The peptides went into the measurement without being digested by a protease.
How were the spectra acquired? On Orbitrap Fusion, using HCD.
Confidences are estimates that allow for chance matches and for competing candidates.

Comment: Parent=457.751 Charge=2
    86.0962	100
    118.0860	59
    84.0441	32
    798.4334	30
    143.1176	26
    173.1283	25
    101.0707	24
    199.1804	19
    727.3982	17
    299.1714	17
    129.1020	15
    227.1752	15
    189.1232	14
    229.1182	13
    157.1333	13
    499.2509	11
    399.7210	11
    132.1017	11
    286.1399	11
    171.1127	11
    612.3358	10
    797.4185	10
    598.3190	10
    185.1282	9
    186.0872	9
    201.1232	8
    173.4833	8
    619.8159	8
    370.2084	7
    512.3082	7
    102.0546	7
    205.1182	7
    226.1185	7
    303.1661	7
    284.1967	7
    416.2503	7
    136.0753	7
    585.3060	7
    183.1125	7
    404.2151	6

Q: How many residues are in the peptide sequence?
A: It contains 9 residues.

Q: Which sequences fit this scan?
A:
1. GLQAEIGQV	high, 99%

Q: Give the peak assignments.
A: [(84.0441, "immonium E-18"), (86.0962, "immonium L/I"), (101.0707, "immonium Q"), (102.0546, "immonium E"), (118.0860, "y1"), (143.1176, "a2"), (171.1127, "b2"), (186.0872, "int(GQ)"), (229.1182, "y2-17"), (286.1399, "y3-17"), (299.1714, "b3"), (303.1661, "y3"), (370.2084, "b4"), (416.2503, "y4"), (499.2509, "b5"), (598.3190, "y6-18"), (612.3358, "b6"), (797.4185, "b8")]

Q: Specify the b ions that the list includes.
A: b2, b3, b4, b5, b6 and b8.

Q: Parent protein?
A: ELKS/Rab6-interacting/CAST family member 1 (ERC1, Q8IUD2), residues 463 to 471.

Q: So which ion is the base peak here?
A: m/z 86.0962 is labelled immonium L/I, which refers to the immonium ion of leucine or isoleucine.